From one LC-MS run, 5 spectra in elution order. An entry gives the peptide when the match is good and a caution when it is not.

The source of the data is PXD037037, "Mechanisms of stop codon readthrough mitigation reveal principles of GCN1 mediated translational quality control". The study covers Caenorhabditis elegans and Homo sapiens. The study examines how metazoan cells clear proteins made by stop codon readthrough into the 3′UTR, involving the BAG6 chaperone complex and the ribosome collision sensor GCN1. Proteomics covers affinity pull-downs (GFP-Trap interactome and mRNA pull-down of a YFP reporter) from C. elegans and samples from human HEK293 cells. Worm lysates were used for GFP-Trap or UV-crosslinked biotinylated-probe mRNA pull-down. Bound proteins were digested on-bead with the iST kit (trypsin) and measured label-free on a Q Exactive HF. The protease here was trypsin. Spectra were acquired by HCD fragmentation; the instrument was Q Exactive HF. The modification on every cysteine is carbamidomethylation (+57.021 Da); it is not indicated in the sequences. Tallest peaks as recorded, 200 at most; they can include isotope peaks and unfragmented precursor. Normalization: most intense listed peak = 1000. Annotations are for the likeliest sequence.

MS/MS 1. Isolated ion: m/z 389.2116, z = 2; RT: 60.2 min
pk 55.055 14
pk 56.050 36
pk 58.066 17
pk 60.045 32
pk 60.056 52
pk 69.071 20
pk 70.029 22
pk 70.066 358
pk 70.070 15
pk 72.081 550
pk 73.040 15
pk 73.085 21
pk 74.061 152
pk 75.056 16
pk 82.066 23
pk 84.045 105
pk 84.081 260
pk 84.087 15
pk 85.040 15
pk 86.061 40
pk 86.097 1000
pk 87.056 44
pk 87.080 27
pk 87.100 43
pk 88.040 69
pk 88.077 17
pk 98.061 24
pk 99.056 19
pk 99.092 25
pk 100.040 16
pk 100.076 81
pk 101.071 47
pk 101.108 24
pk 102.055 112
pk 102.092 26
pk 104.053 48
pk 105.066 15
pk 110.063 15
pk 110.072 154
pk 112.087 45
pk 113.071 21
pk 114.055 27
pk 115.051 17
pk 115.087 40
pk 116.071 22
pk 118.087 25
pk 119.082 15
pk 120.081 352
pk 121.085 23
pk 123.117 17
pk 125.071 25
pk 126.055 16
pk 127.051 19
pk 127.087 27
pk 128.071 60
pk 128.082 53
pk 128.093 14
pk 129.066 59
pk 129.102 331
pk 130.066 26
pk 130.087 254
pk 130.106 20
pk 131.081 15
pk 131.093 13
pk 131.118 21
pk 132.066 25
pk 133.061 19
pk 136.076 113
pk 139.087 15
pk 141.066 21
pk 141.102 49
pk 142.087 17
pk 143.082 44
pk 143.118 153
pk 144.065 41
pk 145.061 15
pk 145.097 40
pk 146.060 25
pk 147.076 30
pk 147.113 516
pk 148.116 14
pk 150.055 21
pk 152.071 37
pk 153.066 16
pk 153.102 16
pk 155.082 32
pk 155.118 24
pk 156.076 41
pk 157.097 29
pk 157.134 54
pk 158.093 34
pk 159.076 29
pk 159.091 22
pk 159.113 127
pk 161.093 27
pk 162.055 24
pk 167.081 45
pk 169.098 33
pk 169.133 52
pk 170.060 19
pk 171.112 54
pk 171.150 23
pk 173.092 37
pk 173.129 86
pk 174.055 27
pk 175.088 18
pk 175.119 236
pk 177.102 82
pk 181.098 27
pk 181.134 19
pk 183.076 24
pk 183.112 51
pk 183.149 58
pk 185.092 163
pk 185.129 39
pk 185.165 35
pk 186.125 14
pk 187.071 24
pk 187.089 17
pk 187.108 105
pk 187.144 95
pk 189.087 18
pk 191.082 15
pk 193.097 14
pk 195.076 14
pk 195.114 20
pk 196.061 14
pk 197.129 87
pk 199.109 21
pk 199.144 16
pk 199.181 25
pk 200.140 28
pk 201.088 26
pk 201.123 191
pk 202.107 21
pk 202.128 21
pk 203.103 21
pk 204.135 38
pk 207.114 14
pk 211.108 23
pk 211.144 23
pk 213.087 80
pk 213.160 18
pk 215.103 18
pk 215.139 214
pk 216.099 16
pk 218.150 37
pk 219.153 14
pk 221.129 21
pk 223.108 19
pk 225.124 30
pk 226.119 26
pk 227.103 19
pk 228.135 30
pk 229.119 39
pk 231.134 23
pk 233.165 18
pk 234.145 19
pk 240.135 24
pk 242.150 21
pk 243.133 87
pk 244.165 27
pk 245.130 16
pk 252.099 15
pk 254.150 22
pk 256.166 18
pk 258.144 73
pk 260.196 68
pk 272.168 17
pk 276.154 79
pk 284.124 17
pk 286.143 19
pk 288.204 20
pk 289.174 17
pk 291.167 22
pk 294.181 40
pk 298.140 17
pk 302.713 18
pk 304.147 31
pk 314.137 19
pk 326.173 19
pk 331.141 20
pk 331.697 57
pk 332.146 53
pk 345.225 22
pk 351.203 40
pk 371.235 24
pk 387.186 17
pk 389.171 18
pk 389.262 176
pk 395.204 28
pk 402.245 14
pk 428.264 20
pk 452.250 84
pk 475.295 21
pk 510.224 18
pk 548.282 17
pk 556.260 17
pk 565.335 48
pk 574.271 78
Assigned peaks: 147.113 y1 | 294.181 y2 | 351.203 y3 | 452.250 y4 | 565.335 y5 | 331.697 y6 2+ | 213.087 b2 | 326.173 b3 | 129.102 y1-H2O | 130.087 y1-NH3 | 195.076 b2-H2O | 88.040 a1 | 185.092 a2 | 70.066 Imm-P | 74.061 Imm-T | 84.081 Imm-K-NH3 | 86.097 Imm-L/I | 101.108 Imm-K | 120.081 Imm-F | 87.100 Imm-L/I 13C | 121.085 Imm-F 13C | 130.106 y1-H2O 13C | 148.116 y1 13C
Likeliest peptide: DPITGFK (fairly confident)
Modified residues: none; Elemental formula: C36H56N8O11; Precursor mass error: +2.3 ppm; Matched intensity: 36%; Cleavages seen: 6 of 6; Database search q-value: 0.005; Protein's organism: Caenorhabditis elegans; Order not shown by the fragments: none

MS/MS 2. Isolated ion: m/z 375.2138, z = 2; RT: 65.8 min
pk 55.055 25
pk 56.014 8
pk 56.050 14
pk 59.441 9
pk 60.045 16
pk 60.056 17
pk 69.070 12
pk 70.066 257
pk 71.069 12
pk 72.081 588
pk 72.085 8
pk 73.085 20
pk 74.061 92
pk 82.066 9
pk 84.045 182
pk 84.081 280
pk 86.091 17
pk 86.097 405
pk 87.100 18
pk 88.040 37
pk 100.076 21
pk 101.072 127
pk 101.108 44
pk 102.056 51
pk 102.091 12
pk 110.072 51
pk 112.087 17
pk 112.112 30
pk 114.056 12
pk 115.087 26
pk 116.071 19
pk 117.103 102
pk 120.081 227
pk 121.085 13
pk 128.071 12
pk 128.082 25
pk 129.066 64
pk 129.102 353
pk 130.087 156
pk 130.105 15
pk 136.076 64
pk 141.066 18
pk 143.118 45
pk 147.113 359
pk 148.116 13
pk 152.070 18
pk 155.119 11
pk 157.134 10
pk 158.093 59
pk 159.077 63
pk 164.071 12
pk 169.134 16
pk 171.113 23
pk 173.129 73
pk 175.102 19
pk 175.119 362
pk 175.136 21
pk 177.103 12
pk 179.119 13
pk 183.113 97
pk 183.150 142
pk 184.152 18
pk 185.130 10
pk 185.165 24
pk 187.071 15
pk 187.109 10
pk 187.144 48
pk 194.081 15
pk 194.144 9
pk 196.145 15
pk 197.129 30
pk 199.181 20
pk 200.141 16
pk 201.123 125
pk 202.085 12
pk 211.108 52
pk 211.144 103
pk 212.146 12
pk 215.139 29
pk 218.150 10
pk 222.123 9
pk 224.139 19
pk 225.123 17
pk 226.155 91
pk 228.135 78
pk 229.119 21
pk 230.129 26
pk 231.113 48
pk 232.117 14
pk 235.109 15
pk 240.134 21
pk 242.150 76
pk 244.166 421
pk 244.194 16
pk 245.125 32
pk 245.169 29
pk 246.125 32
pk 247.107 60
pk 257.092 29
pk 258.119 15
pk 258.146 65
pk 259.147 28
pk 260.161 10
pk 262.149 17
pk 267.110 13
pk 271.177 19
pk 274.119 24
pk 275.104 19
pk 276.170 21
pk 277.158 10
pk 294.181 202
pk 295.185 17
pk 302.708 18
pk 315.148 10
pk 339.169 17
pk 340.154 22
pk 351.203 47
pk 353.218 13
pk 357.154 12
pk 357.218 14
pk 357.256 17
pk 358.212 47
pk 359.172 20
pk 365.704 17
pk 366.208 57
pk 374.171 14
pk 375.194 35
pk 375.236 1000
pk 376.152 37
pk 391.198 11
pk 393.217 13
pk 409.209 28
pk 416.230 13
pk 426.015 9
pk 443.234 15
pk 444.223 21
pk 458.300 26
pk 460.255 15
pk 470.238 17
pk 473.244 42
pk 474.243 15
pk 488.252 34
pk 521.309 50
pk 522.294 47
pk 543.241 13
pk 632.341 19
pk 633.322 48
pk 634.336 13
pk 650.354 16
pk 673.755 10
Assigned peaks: 147.113 y1 | 294.181 y2 | 522.294 y4 | 650.354 y6 | 171.113 b2 | 228.135 b3 | 129.102 y1-H2O | 130.087 y1-NH3 | 276.170 y2-H2O | 277.158 y2-NH3 | 632.341 y6-H2O | 633.322 y6-NH3 | 143.118 a2 | 200.141 a3 | 366.208 parent-H2O 2+ | 72.081 Imm-V | 84.081 Imm-K-NH3 | 86.097 Imm-L/I | 88.040 Imm-D | 101.108 Imm-K | 120.081 Imm-F | 73.085 Imm-V 13C | 87.100 Imm-L/I 13C | 121.085 Imm-F 13C | 130.105 y1-H2O 13C | 148.116 y1 13C | 295.185 y2 13C
Likeliest peptide: VAGDIFK (tentative)

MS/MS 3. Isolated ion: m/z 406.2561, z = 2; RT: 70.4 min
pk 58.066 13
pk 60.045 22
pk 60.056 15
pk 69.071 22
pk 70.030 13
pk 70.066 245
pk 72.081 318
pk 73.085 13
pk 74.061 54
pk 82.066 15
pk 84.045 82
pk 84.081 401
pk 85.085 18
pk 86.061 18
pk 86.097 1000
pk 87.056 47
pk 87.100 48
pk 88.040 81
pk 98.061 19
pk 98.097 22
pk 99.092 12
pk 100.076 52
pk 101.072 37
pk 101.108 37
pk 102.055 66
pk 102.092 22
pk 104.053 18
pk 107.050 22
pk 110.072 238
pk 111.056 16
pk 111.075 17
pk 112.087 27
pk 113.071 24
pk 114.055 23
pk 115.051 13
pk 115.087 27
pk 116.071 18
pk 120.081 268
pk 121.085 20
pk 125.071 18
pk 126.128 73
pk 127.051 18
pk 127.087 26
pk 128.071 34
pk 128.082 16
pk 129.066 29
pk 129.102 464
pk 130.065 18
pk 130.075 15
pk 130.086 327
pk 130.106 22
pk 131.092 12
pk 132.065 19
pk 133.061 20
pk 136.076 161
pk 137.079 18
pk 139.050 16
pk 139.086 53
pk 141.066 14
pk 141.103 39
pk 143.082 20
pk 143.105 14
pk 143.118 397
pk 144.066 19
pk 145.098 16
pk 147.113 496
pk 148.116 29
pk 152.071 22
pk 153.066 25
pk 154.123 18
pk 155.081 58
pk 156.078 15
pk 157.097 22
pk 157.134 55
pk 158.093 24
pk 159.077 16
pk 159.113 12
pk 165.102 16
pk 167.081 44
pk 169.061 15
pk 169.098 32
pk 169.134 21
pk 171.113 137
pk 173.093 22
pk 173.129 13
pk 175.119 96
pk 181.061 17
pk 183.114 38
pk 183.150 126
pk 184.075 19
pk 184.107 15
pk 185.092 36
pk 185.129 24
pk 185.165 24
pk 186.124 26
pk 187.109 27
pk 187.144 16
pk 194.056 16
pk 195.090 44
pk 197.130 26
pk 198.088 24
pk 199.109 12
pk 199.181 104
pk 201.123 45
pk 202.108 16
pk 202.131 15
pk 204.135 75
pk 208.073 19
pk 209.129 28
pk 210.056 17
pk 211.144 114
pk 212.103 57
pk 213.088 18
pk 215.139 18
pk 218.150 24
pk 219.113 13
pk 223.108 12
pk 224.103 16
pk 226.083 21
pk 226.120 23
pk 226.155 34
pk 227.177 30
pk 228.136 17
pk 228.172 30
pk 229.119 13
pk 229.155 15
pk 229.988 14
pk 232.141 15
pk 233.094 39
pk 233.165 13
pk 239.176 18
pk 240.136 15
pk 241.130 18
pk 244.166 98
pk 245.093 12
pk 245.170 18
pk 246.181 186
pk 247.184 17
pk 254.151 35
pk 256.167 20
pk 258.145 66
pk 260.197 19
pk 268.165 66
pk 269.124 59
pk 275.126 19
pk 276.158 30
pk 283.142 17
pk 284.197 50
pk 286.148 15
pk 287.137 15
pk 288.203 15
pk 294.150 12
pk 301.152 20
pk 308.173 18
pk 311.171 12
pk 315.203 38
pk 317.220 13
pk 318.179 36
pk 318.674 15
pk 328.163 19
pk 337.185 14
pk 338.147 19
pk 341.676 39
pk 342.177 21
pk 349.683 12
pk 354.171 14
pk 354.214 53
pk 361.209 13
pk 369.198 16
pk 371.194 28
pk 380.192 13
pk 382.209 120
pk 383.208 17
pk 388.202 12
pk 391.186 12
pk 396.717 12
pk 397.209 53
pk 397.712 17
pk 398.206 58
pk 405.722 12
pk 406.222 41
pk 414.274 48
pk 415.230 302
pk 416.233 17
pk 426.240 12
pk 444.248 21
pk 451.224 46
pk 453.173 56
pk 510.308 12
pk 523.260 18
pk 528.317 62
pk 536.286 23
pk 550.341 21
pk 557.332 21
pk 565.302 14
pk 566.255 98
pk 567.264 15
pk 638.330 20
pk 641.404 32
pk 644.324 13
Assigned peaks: 147.113 y1 | 204.135 y2 | 318.179 y3 | 415.230 y4 | 528.317 y5 | 641.404 y6 | 171.113 b2 | 284.197 b3 | 129.102 y1-H2O | 130.086 y1-NH3 | 186.124 y2-H2O | 187.109 y2-NH3 | 301.152 y3-NH3 | 398.206 y4-NH3 | 143.118 a2 | 269.124 internal PNG | 382.209 internal LPNG | 70.066 Imm-P | 84.081 Imm-K-NH3 | 86.097 Imm-L/I | 87.056 Imm-N | 101.108 Imm-K | 85.085 Imm-K-NH3 13C | 87.100 Imm-L/I 13C | 131.092 y1-NH3 13C | 148.116 y1 13C | 416.233 y4 13C
Likeliest peptide: GLLLPNGK (fairly confident)
Modified residues: none; Elemental formula: C37H66N10O10; Precursor mass error: +1.6 ppm; Matched intensity: 44%; Cleavages seen: 6 of 7; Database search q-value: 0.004; Order not shown by the fragments: G1-L2

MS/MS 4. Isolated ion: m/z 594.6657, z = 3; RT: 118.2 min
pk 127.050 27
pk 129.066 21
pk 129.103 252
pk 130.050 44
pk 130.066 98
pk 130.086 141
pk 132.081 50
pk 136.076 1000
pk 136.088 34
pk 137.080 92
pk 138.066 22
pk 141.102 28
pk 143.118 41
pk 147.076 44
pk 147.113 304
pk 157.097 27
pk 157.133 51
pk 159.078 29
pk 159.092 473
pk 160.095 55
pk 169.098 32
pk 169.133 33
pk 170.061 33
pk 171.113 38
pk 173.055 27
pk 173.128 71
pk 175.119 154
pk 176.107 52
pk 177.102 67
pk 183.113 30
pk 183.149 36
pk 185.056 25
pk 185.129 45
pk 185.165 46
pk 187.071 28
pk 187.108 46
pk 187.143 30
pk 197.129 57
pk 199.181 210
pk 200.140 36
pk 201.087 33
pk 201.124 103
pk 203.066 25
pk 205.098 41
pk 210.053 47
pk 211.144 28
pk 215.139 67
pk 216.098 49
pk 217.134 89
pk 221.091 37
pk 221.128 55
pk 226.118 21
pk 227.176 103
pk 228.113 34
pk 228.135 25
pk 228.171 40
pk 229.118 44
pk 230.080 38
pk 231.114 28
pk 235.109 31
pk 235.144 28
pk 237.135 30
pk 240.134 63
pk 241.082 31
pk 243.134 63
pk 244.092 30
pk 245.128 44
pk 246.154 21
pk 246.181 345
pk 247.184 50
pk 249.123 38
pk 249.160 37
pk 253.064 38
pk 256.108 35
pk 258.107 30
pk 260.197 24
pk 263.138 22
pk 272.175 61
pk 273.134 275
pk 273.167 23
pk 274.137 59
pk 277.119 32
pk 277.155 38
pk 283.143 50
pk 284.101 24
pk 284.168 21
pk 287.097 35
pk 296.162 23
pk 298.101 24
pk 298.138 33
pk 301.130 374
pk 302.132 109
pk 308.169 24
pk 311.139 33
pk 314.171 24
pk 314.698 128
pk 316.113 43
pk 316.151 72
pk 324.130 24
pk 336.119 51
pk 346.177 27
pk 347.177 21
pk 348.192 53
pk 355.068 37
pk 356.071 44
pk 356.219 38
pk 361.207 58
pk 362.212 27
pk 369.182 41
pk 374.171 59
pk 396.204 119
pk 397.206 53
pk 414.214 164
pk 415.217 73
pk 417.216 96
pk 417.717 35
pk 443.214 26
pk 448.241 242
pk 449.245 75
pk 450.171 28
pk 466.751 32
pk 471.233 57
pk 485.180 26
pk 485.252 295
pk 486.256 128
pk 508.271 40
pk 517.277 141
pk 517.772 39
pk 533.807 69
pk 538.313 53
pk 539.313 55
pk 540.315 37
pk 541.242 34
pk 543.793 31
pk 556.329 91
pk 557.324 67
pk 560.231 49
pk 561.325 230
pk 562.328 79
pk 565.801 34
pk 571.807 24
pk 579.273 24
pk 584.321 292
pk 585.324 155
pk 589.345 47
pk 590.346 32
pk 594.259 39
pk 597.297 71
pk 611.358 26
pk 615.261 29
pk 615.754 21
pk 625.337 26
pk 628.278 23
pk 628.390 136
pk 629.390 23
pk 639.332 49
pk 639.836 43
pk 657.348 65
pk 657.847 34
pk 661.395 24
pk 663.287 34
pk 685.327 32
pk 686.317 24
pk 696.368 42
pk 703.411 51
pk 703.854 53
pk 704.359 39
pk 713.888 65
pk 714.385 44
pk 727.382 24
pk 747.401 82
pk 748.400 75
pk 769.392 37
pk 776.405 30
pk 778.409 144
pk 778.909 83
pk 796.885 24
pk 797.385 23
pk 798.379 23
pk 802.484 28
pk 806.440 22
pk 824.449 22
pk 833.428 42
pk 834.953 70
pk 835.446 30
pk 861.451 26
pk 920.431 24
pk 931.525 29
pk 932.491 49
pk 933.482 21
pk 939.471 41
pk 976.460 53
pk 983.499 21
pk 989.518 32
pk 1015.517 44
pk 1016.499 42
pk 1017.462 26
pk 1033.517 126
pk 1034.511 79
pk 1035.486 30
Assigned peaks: no assignments
Likeliest peptide: unassigned

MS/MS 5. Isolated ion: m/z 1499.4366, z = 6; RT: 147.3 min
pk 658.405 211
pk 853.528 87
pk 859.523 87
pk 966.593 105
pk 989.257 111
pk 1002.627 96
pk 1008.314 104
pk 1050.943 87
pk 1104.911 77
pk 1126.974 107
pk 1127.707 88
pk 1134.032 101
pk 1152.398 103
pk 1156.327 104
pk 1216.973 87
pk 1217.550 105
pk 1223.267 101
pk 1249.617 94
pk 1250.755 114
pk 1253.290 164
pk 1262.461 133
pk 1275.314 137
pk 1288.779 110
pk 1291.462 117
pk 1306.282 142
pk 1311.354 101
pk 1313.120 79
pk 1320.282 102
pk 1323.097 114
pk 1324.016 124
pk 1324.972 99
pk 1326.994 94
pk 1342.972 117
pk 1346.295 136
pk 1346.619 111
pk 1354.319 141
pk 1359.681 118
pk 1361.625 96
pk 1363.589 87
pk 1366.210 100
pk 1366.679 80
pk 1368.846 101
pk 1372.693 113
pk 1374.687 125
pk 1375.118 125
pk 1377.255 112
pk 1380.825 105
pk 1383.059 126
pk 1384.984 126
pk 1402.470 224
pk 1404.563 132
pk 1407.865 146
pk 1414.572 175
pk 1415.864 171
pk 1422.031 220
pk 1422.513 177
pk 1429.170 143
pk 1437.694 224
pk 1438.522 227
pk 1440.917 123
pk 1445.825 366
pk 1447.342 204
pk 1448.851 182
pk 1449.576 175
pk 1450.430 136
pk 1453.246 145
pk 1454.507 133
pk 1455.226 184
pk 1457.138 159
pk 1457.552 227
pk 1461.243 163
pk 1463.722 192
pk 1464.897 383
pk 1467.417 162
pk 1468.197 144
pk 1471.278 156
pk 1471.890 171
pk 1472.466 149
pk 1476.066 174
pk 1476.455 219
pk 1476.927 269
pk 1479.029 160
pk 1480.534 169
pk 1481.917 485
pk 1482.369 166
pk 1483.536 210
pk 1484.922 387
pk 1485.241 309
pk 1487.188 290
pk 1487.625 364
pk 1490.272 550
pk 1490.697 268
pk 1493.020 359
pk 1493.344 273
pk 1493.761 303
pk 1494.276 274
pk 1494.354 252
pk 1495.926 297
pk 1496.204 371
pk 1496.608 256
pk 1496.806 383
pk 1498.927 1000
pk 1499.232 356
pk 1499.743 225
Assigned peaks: no assignments
Likeliest peptide: unassigned